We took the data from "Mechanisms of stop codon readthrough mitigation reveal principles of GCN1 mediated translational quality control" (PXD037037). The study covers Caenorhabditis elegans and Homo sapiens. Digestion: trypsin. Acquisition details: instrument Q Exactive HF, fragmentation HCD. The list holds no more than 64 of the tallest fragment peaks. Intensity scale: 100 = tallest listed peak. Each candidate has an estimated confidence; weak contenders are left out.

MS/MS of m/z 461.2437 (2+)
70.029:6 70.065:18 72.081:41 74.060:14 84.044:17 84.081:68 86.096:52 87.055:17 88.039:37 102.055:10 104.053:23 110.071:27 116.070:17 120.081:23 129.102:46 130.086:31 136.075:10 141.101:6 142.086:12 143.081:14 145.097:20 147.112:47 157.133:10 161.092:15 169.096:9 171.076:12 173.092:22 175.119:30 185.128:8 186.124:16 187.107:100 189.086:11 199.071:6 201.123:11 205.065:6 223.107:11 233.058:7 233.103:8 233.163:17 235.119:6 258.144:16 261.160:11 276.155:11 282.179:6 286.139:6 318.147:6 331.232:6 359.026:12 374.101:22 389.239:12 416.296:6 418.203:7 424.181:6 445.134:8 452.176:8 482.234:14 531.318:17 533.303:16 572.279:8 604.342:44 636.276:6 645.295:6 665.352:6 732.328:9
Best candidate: MK(+58.01)ASGTLR
Posterior probability: 0.40
Other candidates: something else, 0.60
Assignments: 74.060 -> imm. T, 86.096 -> imm. L/I, 104.053 -> imm. M, 175.119 -> y1+, 318.147 -> b2+, 533.303 -> y5+, 604.342 -> y6+